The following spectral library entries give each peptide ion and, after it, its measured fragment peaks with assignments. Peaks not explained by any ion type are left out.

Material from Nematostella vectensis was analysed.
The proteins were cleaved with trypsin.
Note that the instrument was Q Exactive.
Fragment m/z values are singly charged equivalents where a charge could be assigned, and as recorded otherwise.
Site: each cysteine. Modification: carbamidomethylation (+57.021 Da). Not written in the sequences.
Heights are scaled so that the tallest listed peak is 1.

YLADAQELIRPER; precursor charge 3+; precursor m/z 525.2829
(136.076 0.552) = imm(Y)
(157.134 0.021) = int. LA-CO
(175.119 0.082) = y1+
(185.128 0.011) = int. LA
(187.071 0.023) = int. AD
(249.160 0.276) = a2+
(277.155 0.069) = b2+
(401.214 0.021) = y3+
(540.292 0.010) = y4-NH3+
(783.482 0.019) = y6+
(895.493 0.012) = y7-NH3+
(1040.581 0.016) = y8+
(1111.622 0.397) = y9+
(1226.651 0.200) = y10+
(1297.686 1.000) = y11+
(1410.764 0.204) = y12+
How sure: 0.99

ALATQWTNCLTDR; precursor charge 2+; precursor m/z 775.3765
(145.097 0.079) = int. AT-CO
(155.081 0.082) = int. AT-H2O
(157.133 0.546) = a2+
(159.092 0.101) = imm(W)
(173.092 0.149) = int. AT
(175.119 0.355) = y1+
(185.128 0.772) = b2+
(212.103 0.118) = int. TQ-H2O
(230.113 0.239) = int. TQ
(256.165 0.323) = b3+
(290.146 0.081) = y2+
(339.202 0.146) = b4-H2O+
(357.214 0.162) = b4+
(391.193 0.224) = y3+
(504.280 0.131) = y4+
(664.310 0.165) = y5+
(766.375 0.082) = precursor-H2O++
(778.351 0.380) = y6+
(879.396 1.000) = y7+
(1047.465 0.087) = y8-H2O+
(1175.526 0.264) = y9-H2O+
(1276.565 0.097) = y10-H2O+
(1294.585 0.266) = y10+
(1347.611 0.122) = y11-H2O+
(1365.623 0.177) = y11+
How sure: 0.99

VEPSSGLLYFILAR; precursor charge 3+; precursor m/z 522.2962
(120.081 0.485) = imm(F)
(136.076 1.000) = imm(Y)
(175.119 0.381) = y1+
(201.123 0.390) = a2+
(229.118 0.120) = b2+
(246.155 0.104) = y2+
(258.146 0.110) = int. SGL
(283.143 0.112) = int. YF-CO
(311.137 0.082) = int. YF
(329.146 0.074) = int. PSSG
(359.240 0.416) = y3+
(442.227 0.107) = int. PSSGL
(472.324 0.713) = y4+
(555.311 0.107) = int. PSSGLL
(619.391 0.726) = y5+
(670.339 0.108) = b7+
(782.446 0.909) = y6+
How sure: 0.99

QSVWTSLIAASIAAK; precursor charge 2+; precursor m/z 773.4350
(129.102 0.330) = y1-H2O+
(130.086 0.114) = y1-NH3+
(147.113 0.246) = y1+
(159.092 0.502) = imm(W)
(198.087 0.204) = b2-H2O+
(200.139 1.000) = y2-H2O+
(201.123 0.148) = y2-NH3+
(216.098 0.349) = b2+
(289.187 0.164) = y3+
(297.156 0.486) = b3-H2O+
(315.166 0.402) = b3+
(484.219 0.151) = b4-NH3+
(489.306 0.131) = y5+
(560.347 0.168) = y6+
(631.377 0.493) = y7+
(744.461 0.427) = y8+
(944.580 0.453) = y10+
(1231.701 0.635) = y12+
How sure: 0.99